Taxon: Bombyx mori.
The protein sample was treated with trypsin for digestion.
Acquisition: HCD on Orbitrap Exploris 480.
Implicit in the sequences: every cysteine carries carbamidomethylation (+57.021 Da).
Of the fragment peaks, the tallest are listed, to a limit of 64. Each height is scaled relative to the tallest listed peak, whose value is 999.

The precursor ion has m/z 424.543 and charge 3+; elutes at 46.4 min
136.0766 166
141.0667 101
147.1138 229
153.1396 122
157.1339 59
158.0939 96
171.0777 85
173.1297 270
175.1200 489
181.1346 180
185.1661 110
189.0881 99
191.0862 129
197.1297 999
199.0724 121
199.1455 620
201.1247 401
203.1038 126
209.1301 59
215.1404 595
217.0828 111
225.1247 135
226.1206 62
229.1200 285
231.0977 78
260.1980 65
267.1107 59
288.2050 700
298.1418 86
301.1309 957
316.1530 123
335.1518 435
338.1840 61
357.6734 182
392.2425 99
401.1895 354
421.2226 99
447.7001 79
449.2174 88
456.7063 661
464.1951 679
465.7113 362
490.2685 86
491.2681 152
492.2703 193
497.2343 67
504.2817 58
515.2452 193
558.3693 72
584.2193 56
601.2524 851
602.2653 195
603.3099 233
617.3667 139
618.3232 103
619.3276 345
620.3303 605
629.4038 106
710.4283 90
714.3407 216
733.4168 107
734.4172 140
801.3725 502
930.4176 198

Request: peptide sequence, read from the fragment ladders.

From precursor m/z 424.543 and charge 3+, the neutral mass comes to 1270.607 Da.

y series (read from the C-terminus; start 19.018, water plus a proton):
y1 175.1200: +156.1022 = R
y2 335.1518: +160.0318 = C(+57.02)
y3 464.1951: +129.0433 = E
y4 601.2524: +137.0573 = H
y5 714.3407: +113.0883 = L/I
y6 801.3725: +87.0318 = S
y7 930.4176: +129.0451 = E
From the end of the y ladder to the whole peptide (MH+): 341.20 = a gap, left open

The steps fix (341.20 Da)ESLHECR, where a mass stands for residues that they leave open. I and L are not distinguished.

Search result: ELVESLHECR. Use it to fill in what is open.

341.20 = ELV (calculated 341.195)
Whole peptide: calculated 1270.598 Da, measured 1270.607.

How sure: 99%
Peak labels: y1-17 (158.0939), internal SL-28 (173.1297), y1 (175.1200), internal ES-28 (189.0881), internal ES-18 (199.0724), internal SL (201.1247), a2 (215.1404), internal ES (217.0828), b2-18 (225.1247), internal VE (229.1200), internal HE (267.1107), internal VES-18 (298.1418), y4^2+ (301.1309), internal VES (316.1530), y2 (335.1518), internal SLH (338.1840), y5^2+ (357.6734), y6^2+ (401.1895), y7-18^2+ (456.7063), y3 (464.1951), y7^2+ (465.7113), y8^2+ (515.2452), y4 (601.2524), y5 (714.3407), y6 (801.3725), y7 (930.4176)